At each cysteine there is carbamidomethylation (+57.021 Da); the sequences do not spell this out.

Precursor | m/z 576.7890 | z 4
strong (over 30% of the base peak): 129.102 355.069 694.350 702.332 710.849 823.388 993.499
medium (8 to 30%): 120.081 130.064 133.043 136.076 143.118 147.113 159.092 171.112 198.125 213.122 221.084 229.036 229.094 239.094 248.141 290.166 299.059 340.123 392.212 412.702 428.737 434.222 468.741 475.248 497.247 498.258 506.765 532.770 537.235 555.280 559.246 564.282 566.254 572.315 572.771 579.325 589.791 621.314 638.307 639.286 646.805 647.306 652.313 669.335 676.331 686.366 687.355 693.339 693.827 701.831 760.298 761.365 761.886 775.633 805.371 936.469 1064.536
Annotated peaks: {"129.10": "b2(2+)", "823.39": "y6", "694.35": "y5", "993.50": "y8", "702.33": "y12-NH3(2+)", "710.85": "y12(2+)", "686.37": "b5", "579.33": "y4", "669.34": "b5-NH3", "936.47": "y7", "120.08": "imm. F", "701.83": "y12-H2O(2+)", "159.09": "imm. W", "1064.54": "y9", "589.79": "y10(2+)", "805.37": "y6-H2O", "532.77": "y9(2+)", "647.31": "y11(2+) iso1", "676.33": "y5-H2O", "143.12": "GL-CO internal", "392.21": "b6(2+)", "555.28": "b9-NH3(2+)", "572.32": "b4", "638.31": "y11-NH3(2+)", "497.25": "y8(2+)", "646.81": "y11(2+)", "761.37": "y13(2+)", "290.17": "y4(2+)", "171.11": "GL internal", "229.09": "NN internal", "147.11": "y1", "506.77": "b8(2+)", "434.22": "b7-NH3(2+)", "468.74": "y7(2+)", "498.26": "b8-NH3(2+)"}
Matches:
1. KKWENPTQNNAGLEDFERK (almost certain, 99%)
Chemical formula: C100H154N30O33
Calculated monoisotopic mass: 2303.1295 Da
Error: -1.1 ppm
Share of listed intensity explained: 67%
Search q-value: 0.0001
Protein's organism: Homo sapiens
Order not shown by the fragments: W3-E4, F16-R18

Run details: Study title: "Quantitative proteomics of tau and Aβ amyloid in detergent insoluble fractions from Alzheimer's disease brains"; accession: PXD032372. The analysed material came from Homo sapiens. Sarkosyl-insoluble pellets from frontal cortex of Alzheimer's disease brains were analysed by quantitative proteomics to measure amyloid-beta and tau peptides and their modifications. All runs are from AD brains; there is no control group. Conditions of this sample: material: frontal cortex; clinical group: Alzheimer's disease. Enzymatic digestion was performed using Lys-N. Fragmentation was carried out by HCD, with Orbitrap Eclipse as the instrument.